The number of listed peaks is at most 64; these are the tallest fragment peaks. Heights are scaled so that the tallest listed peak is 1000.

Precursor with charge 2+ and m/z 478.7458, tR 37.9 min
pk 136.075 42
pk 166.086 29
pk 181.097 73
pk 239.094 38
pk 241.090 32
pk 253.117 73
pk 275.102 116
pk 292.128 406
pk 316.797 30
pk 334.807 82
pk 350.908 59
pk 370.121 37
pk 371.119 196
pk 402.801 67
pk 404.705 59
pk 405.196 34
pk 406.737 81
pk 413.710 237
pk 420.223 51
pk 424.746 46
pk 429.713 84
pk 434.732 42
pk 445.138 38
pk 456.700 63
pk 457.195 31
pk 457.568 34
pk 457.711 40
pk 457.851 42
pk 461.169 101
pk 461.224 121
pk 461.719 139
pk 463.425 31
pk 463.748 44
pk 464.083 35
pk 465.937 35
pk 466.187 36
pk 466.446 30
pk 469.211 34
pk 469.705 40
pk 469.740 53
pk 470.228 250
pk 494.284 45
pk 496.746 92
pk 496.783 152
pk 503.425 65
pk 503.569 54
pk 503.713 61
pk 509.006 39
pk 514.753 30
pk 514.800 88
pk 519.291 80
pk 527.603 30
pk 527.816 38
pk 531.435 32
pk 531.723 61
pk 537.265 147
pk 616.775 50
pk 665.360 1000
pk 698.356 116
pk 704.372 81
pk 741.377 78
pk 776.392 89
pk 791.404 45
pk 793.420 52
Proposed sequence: YQKVGQSF - firm
Elemental formula: C44H65N11O13
Explained intensity: 45%
Bonds covered: 6 of 7
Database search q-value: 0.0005
Source protein: Sorting nexin-18 (SNX18, Q96RF0)
Position in protein: 464-471
Species: Homo sapiens
Order not fixed by the main ion series: G5-Q6
Peak labels: 136.075 -> Y immonium; 166.086 -> y1; 253.117 -> y2; 275.102 -> b2-NH3; 292.128 -> b2; 420.223 -> b3; 469.740 -> parent-H2O^2; 470.228 -> parent-NH3^2; 519.291 -> b4; 537.265 -> y5; 665.360 -> y6; 704.372 -> b6; 776.392 -> y7-NH3; 791.404 -> b7; 793.420 -> y7

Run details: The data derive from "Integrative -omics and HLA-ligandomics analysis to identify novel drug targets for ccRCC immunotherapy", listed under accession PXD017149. Sample: Homo sapiens. Recorded for this sample: material: tumor tissue; clinical group: clear cell renal cell carcinoma; extract: HLA class I peptides (W6/32 immunoprecipitation). No enzymatic digestion preceded the measurement of these peptides. Instrument used: LTQ Orbitrap. Fragmentation used: CID.